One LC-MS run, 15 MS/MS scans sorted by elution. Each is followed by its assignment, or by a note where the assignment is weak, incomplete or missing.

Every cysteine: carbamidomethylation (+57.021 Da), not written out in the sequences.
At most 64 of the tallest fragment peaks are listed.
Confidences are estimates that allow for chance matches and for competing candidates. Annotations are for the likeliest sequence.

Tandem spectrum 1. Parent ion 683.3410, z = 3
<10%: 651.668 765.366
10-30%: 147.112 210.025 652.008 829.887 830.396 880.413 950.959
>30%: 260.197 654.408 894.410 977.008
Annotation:
147.112	y1
260.197	y2
765.366	b13 2+
829.887	b14 2+
894.410	b15 2+
950.959	b16 2+
830.396	b14 2+ iso1
Putative IDs:
1. MVRDEEASRLVNEEELK as its M+1 isotope 0.70
2. M[Oxidation]VREEEAGRLVNEEELK as its M+1 isotope 0.15
The evidence is split between these peptides.

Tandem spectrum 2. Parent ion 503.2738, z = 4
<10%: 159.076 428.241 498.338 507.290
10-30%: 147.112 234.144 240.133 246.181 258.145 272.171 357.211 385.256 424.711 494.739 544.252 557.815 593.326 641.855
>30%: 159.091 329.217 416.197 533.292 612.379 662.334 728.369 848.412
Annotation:
272.171	y2
385.256	y3
498.338	y4
612.379	y5
507.290	y9 2+
557.815	y10 2+
593.326	y11 2+
641.855	y12 2+
428.241	y12 3+
544.252	b5
728.369	b7
240.133	int(APA)
Putative IDs:
1. GYSHVLAPATTN[Deamidated]GKNILPR 0.90

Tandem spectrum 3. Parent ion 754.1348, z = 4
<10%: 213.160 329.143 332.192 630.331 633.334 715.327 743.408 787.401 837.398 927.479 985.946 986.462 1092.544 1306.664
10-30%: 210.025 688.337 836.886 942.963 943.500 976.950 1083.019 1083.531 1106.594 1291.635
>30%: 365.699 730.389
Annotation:
332.192	y3
633.334	y6
730.389	y7
365.699	y7 2+
213.160	b2
927.479	b9
942.963	b17 2+
1083.019	b21-H2O 2+
1083.531	b21-NH3 2+
Putative IDs:
1. LVPKGDSTEVTYQVHTEPGGSVPAMVANK as its M+2 isotope 0.60

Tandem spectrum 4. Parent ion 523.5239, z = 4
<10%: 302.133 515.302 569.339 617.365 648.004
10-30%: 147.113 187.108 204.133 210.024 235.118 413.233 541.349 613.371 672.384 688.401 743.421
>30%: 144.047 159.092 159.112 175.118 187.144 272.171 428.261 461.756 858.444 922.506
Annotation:
147.113	y1
617.365	y6
688.401	y7
413.233	y8 2+
922.506	y9
461.756	y9 2+
187.108	y3-NH3 2+
Putative IDs:
1. MQFKDEYLIPHAAGVKDK as its M+1 isotope 0.90

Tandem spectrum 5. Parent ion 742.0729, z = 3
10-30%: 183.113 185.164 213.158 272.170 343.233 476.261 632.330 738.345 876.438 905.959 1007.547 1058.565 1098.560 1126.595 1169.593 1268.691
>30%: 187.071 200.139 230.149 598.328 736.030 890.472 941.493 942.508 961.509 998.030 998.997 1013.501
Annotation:
272.170	y2
890.472	y8
961.509	y9
1098.560	y10
1169.593	y11
1268.691	y12
941.493	y19 2+
998.030	y20 2+
230.149	b2
343.233	b3
185.164	int(VI-CO)
213.158	int(VI)
Putative IDs:
1. TKLSN[Deamidated]GALAVVAHAGGYEVIPR 0.90

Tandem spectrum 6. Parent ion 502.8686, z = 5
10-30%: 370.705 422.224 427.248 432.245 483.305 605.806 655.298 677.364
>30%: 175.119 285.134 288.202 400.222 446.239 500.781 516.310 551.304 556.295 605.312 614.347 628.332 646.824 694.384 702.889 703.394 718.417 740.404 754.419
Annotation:
175.119	y1
288.202	y2
516.310	y4
740.404	y6
370.705	y6 2+
427.248	y7 2+
500.781	y8 2+
551.304	y9 2+
400.222	y10 3+
754.419	b6
446.239	b7 2+
605.312	b11 2+
646.824	b12-H2O 2+
285.134	int(HF)
Putative IDs:
1. QRVEQLHFGGGTPTFLSHVELR as its M+2 isotope 0.99

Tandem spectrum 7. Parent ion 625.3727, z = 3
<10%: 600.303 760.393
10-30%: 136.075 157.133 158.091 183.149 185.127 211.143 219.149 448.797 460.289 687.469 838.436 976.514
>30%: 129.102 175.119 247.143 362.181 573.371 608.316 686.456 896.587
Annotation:
175.119	y1
460.289	y4
573.371	y5
686.456	y6
896.587	y8
448.797	y8 2+
600.303	b5
976.514	b8
158.091	y1-NH3
183.149	int(PI-CO)
211.143	int(PI)
Putative IDs:
1. LRSQDKTFPILILTAR as its M+2 isotope 0.90

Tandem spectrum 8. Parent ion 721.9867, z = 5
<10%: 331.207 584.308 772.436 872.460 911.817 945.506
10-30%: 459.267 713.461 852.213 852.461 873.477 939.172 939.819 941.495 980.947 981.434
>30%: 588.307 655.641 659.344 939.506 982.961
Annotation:
331.207	y3
459.267	y4
588.307	y5
659.344	y6
772.436	y7
873.477	y8
941.495	y27 3+
911.817	b26 3+
945.506	b27 3+
Putative IDs:
1. SILSVFHPASPALPN[Deamidated]KVLTHHDDIAATLAEQGVR 0.25
2. SILSVFHPASPALPNKVLTHHDDIAATLAEQGVR as its M+1 isotope 0.15
A deamidated peptide is hard to tell from a heavier isotope of the unmodified one.

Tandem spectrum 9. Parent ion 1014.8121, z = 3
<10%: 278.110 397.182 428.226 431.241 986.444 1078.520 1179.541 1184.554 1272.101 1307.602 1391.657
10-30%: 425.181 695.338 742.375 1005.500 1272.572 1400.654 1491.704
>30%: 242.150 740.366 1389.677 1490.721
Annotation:
740.366	y8
986.444	y10
1184.554	y12
1272.101	y26 2+
1307.602	y27 2+
1400.654	y28 2+
242.150	b2
428.226	b3
1391.657	y28-H2O 2+
Putative IDs:
1. IQWAGEAMFLGESGSGHVVVMDGPPEAGGR as its M+1 isotope 0.60

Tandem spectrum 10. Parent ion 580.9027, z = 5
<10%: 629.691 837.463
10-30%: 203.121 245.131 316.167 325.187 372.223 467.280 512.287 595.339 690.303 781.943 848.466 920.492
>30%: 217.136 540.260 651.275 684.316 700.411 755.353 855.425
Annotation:
920.492	y7
595.339	y10 2+
700.411	y12 2+
467.280	y12 3+
781.943	y13 2+
629.691	y16 3+
837.463	y14-NH3 2+
203.121	a2
316.167	int(PFA)
325.187	int(PVQ)
651.275	int(PFAGYD)
Putative IDs:
1. MVPFAGYDMPVQYPLGVLKEHLHTR as its M+2 isotope 0.55
2. M[Oxidation]VPFAGFDMPVQYPLGVLKEHLHTR as its M+2 isotope 0.05
The evidence is split between these peptides.

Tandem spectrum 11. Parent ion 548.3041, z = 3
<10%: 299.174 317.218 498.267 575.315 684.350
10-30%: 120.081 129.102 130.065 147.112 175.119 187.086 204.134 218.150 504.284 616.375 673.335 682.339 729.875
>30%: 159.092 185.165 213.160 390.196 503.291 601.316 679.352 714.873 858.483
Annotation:
147.112	y1
218.150	y2
317.218	y3
503.291	y4
616.375	y5
858.483	y7
299.174	b3
498.267	b5
684.350	b6
129.102	y1-H2O
159.092	immonium W
Putative IDs:
1. QAVQAWVNQLWVAK as its M+2 isotope 0.99

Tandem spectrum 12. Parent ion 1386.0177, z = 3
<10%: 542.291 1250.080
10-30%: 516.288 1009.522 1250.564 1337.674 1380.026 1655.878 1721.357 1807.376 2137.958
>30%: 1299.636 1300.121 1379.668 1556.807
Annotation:
516.288	y4
1556.807	y13
1655.878	y14
1009.522	y17 2+
542.291	b6
1250.080	b24 2+
1299.636	b25 2+
1379.668	p-NH3 3+
Putative IDs:
1. KGAGLDGDAVQYHAVSYEGFAPHQVPLIVECLTDNINR as its M+2 isotope 0.50
2. KGAGLDGDAVQ[Deamidated]YHAVSYEGFAPHQVPLIVECLTDNINR as its M+1 isotope 0.10
A deamidated peptide is hard to tell from a heavier isotope of the unmodified one.

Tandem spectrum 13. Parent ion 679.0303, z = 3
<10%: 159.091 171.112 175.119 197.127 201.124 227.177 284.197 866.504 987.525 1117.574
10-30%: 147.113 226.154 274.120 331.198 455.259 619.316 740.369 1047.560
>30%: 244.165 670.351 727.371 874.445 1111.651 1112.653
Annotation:
147.113	y1
331.198	y3
670.351	y6
727.371	y7
874.445	y8
987.525	y9
171.112	b2
284.197	b3
1047.560	b10
Putative IDs:
1. LGIAPLTSMYLFGPNQPSK as its M+1 isotope 0.65
2. LGIAPLTSM[Oxidation]FLFGPNQPSK as its M+1 isotope 0.20
The evidence is split between these peptides.

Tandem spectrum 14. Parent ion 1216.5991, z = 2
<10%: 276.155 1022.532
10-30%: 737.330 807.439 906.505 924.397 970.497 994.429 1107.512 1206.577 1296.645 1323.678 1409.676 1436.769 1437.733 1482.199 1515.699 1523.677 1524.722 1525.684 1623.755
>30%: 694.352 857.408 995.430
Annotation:
276.155	y2
737.330	y7
994.429	y10
1107.512	y11
1206.577	y12
1523.677	y15
694.352	b7
807.439	b8
906.505	b9
995.430	y10 iso1
Putative IDs:
1. LASHGLDLVDAMVIAADSTASDEK as its M+3 isotope 0.90

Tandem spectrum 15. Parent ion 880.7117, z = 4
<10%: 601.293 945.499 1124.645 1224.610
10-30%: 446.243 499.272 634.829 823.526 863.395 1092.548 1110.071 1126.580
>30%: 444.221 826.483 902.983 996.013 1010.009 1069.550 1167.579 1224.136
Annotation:
444.221	y4
902.983	y16 2+
996.013	y18 2+
1069.550	y19 2+
499.272	b9 2+
634.829	b12 2+
Putative IDs:
1. RLATLEQQGAEALFGEPALQLEDLLRPDPDGR as its M+1 isotope 0.60

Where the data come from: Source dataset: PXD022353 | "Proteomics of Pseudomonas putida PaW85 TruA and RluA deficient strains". The sample derives from Pseudomonas putida KT2440. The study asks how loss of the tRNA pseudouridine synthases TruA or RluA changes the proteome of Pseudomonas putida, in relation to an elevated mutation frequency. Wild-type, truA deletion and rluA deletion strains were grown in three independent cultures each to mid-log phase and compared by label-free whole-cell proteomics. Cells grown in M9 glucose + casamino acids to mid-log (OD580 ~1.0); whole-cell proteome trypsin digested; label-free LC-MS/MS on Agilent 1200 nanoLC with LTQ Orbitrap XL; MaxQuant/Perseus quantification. The sample: strain: PaW85 (KT2440 isogenic); material: whole cells; genotype: rluA deletion; medium: M9 glucose + casamino acids; time: mid-log phase. Proteins were subjected to digestion with trypsin. Measured on LTQ Orbitrap XL.